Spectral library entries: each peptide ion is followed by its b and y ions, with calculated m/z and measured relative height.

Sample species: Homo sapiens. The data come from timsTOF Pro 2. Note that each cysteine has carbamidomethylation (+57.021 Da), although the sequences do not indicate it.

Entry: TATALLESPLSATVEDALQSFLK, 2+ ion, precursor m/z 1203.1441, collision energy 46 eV
458.261 48 b5
494.297 26 y4
571.345 33 b6
622.356 20 y5
700.388 40 b7
735.440 59 y6
787.420 100 b8
921.504 26 y8
1155.626 45 b12
1408.732 39 y13
1484.784 56 b15
1618.869 42 y15

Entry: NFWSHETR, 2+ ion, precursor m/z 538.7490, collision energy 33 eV
262.119 35 b2
276.167 26 y2
405.209 39 y3
448.198 27 b3
542.268 50 y4
629.300 100 y5
672.289 15 b5
815.379 87 y6
962.448 33 y7

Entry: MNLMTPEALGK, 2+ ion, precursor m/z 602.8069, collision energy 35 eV
388.255 79 y4
614.351 86 y6
715.398 100 y7
846.439 36 y8
959.523 60 y9

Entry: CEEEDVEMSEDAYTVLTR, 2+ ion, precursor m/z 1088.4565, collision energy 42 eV
290.081 77 b2
389.251 72 y3
419.123 61 b3
548.166 82 b4
589.367 100 y5
663.193 66 b5
752.430 25 y6
762.261 33 b6
823.467 63 y7
891.304 88 b7
938.494 36 y8
1022.344 82 b8
1154.569 11 y10
1285.609 41 y11
1353.446 23 b11
1414.652 13 y12
1688.594 54 b14

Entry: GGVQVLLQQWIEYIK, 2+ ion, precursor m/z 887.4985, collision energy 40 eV
214.119 58 b3
260.197 100 y2
342.177 78 b4
423.260 26 y3
441.246 66 b5
552.303 73 y4
554.330 62 b6
667.414 40 b7
795.472 86 b8
851.466 38 y6
923.531 10 b9
979.525 75 y7
1107.583 63 y8
1109.610 33 b10
1220.667 11 y9
1222.694 27 b11
1333.751 36 y10
1432.820 50 y11

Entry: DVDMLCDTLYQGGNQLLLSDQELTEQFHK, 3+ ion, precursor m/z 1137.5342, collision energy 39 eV
330.130 82 b3
461.170 99 b4
574.254 37 b5
681.320 55 y11^2
734.285 50 b6
794.404 44 y13^2
849.312 23 b7
1029.019 66 y18^2
1031.516 32 y8
1093.048 100 y19^2
1174.579 45 y20^2
1226.507 32 b10
1231.122 47 y21^2

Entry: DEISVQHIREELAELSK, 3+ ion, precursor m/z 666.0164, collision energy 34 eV
245.077 61 b2
347.229 24 y3
358.161 36 b3
445.193 48 b4
476.271 37 y4
537.793 28 y9^2
547.309 23 y5
594.335 27 y10^2
604.307 24 b10^2
660.393 18 y6
662.865 39 y11^2
672.320 14 b6
725.370 31 b12^2
726.894 20 y12^2
760.889 24 b13^2
776.428 32 y13^2
789.435 15 y7
819.944 100 y14^2
825.410 20 b14^2
876.486 25 y15^2
918.478 21 y8
1187.663 10 y10

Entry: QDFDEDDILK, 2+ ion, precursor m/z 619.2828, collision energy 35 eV
260.197 72 y2
373.281 10 y3
488.308 73 y4
506.188 52 b4
603.335 57 y5
635.231 38 b5
732.377 71 y6
750.258 100 b6
847.404 68 y7
994.473 32 y8
1109.500 52 y9

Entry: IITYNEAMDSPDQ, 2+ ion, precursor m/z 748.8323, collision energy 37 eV
262.103 44 y2
328.223 97 b3
359.156 100 y3
446.188 94 y4
491.286 10 b4
561.215 79 y5
692.256 71 y6
734.372 54 b6
805.409 40 b7
892.335 19 y8
936.450 51 b8
1051.476 28 b9
1235.561 21 b11

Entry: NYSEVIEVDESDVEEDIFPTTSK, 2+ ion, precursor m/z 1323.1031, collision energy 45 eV
278.114 47 b2
494.188 65 b4
533.293 91 y5
593.257 39 b5
680.361 100 y6
793.445 83 y7
908.472 79 y8
934.452 39 b8
1049.479 83 b9
1166.558 35 y10
1265.553 45 b11
1596.728 63 y14

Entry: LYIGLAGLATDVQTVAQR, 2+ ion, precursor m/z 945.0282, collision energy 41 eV
277.155 21 b2
303.178 10 y2
374.215 29 y3
390.239 12 b3
447.260 70 b4
473.283 56 y4
560.344 42 b5
574.331 20 y5
631.381 66 b6
688.403 34 b7
702.389 48 y6
801.458 15 y7
801.487 67 b8
872.524 37 b9
916.485 51 y8
973.572 15 b10
1017.532 54 y9
1088.569 100 y10
1088.599 24 b11
1187.667 13 b12
1201.654 11 y11
1258.675 52 y12
1315.726 13 b13
1329.712 49 y13
1416.773 13 b14
1442.796 6 y14
1499.818 12 y15

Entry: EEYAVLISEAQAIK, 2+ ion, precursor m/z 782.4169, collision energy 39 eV
259.092 26 b2
331.234 18 y3
422.156 74 b3
459.293 21 y4
493.193 81 b4
530.330 34 y5
592.261 59 b5
659.372 22 y6
705.345 33 b6
746.404 100 y7
818.429 25 b7
859.488 84 y8
905.461 6 b8
972.572 80 y9
1071.641 19 y10
1142.678 12 y11
1304.637 7 b12
1305.741 18 y12

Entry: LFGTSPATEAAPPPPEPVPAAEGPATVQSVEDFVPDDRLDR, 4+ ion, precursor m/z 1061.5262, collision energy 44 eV
318.181 91 b3
559.331 66 y4
789.385 24 y6
904.441 24 b9
1046.515 82 b11
1058.519 53 y19^2
1123.040 75 y20^2
1242.604 97 y23^2
1340.664 62 y25^2
1405.186 100 y26^2
1563.769 42 b16

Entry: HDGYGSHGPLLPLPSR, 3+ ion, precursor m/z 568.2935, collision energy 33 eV
253.093 20 b2
285.174 30 y5^2
310.115 31 b3
359.204 8 y3
377.649 38 b7^2
406.160 46 b8^2
454.686 21 b9^2
472.288 14 y4
473.178 30 b4
511.228 31 b10^2
530.199 15 b5
543.825 23 y10^2
567.770 20 b11^2
569.341 100 y5
617.231 50 b6
682.425 18 y6
697.383 15 y13^2
725.894 20 y14^2
754.290 16 b7
783.407 31 y15^2
795.509 19 y7
811.312 8 b8
892.561 18 y8
949.583 22 y9
1086.642 8 y10
1230.695 3 y12